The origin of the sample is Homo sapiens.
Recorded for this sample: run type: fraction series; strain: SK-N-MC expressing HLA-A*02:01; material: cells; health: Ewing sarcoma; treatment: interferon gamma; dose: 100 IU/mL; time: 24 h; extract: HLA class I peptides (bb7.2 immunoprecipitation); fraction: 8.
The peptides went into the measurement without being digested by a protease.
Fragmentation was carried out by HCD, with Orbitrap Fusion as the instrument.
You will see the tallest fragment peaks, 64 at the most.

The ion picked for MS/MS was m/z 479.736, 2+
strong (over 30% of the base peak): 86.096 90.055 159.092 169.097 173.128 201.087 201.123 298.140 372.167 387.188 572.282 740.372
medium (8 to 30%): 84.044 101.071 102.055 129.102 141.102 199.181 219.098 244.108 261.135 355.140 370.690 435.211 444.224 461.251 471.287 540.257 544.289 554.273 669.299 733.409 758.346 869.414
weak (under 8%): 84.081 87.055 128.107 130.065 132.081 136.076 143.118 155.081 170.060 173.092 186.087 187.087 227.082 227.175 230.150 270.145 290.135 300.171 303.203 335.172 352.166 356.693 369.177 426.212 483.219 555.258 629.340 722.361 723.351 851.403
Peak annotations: 90.055 y1 | 219.098 y2 | 290.135 y3 | 387.188 y4 | 758.346 y7 | 201.123 b2 | 444.224 b4 | 572.282 b5 | 740.372 b7 | 869.414 b8 | 201.087 y2-H2O | 369.177 y4-H2O | 426.212 b4-H2O | 554.273 b5-H2O | 555.258 b5-NH3 | 722.361 b7-H2O | 723.351 b7-NH3 | 851.403 b8-H2O | 173.128 a2 | 544.289 a5 | 141.102 int PA-CO | 169.097 int PA | 186.087 int GQ | 244.108 int WG | 298.140 int PAE | 300.171 int LW | 372.167 int WGQ | 84.044 immonium E-H2O | 86.096 immonium L/I | 101.071 immonium Q | 102.055 immonium E | 159.092 immonium W
Best match: SLWGQPAEA (very high)
Modified residues: none
Elemental formula: C43H63N11O14
Calculated mass: 957.4556 Da
Explained intensity: 80%
Bonds covered: 6 of 8
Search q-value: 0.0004
Protein's organism: Homo sapiens
Precursor neutral mass: 957.457 Da